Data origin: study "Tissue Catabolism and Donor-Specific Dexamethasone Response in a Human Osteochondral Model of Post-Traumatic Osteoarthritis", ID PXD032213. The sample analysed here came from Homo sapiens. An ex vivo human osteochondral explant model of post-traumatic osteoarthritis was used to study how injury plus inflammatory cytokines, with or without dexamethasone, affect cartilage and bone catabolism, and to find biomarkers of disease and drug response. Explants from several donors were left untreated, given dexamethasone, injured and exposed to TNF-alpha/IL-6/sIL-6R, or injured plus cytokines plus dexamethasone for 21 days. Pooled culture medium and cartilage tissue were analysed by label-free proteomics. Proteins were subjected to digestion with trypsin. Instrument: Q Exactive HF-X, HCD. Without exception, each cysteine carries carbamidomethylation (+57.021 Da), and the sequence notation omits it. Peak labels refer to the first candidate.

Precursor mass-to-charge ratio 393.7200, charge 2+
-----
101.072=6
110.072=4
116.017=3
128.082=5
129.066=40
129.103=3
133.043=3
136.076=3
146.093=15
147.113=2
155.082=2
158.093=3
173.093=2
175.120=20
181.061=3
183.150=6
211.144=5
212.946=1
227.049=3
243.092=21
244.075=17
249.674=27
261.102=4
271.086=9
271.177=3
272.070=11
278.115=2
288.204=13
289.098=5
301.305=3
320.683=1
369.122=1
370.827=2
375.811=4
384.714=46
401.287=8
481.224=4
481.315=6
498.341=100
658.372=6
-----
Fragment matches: {"a2": 101.072, "b2": 129.066, "Imm-C(cam)": 133.043, "int PI-CO": 183.150, "int PI": 211.144, "y4²⁺": 249.674, "a3": 261.102, "b3-H2O": 271.086, "y2-NH3": 271.177, "y2": 288.204, "b3": 289.098, "precursor-H2O²⁺": 384.714, "y3": 401.287, "b5-H2O": 481.224, "y4-NH3": 481.315, "y4": 498.341, "y5": 658.372}
Best hit: AGCPIRL, strong, 95%
Modified residues: only the fixed ones
Elemental formula: C33H59N11O9S
Calculated mass: 785.4218 Da
Precursor mass error: +4.6 ppm
Backbone bonds with an ion: 4 of 6
From protein: Titin (TTN, Q8WZ42)
Protein positions: 19547-19553
Precursor neutral mass: 785.425 Da
Termini: one end was not made by the enzyme